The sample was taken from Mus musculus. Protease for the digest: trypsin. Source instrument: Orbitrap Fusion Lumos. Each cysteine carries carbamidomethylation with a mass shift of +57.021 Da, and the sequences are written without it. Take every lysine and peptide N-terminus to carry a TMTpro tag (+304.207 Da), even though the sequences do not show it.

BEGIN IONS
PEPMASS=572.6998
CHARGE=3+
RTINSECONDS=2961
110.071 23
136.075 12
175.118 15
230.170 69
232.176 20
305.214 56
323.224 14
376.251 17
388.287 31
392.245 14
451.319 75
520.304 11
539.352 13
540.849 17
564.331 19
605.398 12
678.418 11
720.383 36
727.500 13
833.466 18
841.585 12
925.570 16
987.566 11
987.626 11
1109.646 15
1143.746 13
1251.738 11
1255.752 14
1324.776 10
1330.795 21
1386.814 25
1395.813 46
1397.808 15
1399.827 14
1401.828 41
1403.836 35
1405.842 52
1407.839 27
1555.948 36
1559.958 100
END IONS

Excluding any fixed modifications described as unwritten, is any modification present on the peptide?
None.

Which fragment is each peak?
ion	m/z
whole tag	305.214
b1	392.245
y1	451.319
b2	520.304
b4	720.383
b5	833.466

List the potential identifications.
1) SQAELKK | 0.98

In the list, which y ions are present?
y1.

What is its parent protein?
BAR/IMD domain-containing adapter protein 2-like 1 (Baiap2l1, Q9DBJ3), residues 136 to 142.